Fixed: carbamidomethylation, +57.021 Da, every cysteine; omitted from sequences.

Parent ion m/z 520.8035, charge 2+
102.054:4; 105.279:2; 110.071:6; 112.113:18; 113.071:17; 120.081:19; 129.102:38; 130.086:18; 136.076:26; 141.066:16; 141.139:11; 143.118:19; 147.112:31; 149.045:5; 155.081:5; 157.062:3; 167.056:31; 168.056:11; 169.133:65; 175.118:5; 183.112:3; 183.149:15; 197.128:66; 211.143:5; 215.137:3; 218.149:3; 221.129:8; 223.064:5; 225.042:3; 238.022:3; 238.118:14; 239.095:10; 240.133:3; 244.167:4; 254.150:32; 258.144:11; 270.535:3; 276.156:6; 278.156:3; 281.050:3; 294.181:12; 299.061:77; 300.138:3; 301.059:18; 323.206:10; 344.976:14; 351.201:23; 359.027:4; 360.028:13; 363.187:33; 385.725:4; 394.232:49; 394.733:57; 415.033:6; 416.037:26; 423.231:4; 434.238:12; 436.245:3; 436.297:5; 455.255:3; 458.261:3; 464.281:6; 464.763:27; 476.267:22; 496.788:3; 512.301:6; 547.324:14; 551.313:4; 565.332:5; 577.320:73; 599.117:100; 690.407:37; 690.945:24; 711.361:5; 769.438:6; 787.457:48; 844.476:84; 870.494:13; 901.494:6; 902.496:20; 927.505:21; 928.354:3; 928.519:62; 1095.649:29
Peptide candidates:
1. (+26)-LGGPLTLSEK | good, 90%
Modified residues: an acetaldehyde adduct on the N-terminus
Theoretical neutral mass: 1039.5914 Da
Error: +1.0 ppm
Share of listed intensity explained: 48%
Backbone bonds with an ion: 9 of 9
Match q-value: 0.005
Taxon: Drosophila melanogaster
Stretches of unproven order: none
Annotated peaks:
  102.054 immonium E
  112.113 a1
  129.102 y1-H2O
  130.086 y1-NH3
  147.112 y1
  155.081 GP internal
  169.133 a2
  183.149 PL-CO internal
  197.128 b2
  211.143 PL internal
  215.137 LT internal
  254.150 b3
  258.144 y2-H2O
  276.156 y2
  323.206 a4
  351.201 b4
  363.187 y3
  385.725 y7-NH3(2+)
  394.232 y7(2+)
  458.261 y4-H2O
  464.281 b5
  476.267 y4
  547.324 b6-H2O
  565.332 b6
  577.320 y5
  690.407 y6
  769.438 y7-H2O
  787.457 y7
  844.476 y8
  901.494 y9

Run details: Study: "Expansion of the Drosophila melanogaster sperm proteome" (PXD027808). Sample source (organism): Drosophila melanogaster. Proteins were digested with trypsin. Instrument | Q Exactive.